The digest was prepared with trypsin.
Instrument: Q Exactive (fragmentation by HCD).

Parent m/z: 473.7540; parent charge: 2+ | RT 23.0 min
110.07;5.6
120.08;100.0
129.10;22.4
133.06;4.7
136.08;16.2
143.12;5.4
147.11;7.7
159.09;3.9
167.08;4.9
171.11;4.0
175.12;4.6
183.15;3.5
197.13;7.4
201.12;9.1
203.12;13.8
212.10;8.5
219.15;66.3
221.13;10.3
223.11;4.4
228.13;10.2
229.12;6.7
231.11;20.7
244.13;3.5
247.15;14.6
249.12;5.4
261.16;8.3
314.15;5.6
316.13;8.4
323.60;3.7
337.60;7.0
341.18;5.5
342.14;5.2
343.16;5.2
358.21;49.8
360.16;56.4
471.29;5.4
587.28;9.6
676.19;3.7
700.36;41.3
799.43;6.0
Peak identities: 120.08 Imm-F; 219.15 a2; 358.21 y3; 700.36 y6; 129.10 y1-H2O; 247.15 b2; 228.13 int. LN; 587.28 y5; 212.10 int. PN; 261.16 y2; 147.11 y1; 799.43 y7; 341.18 y3-NH3; 343.16 int. LND; 244.13 y2-NH3
Likeliest peptide: FVLNDPNK 99%
Modified residues: none | Intensity explained: 61% | Bonds covered: 6 of 7 | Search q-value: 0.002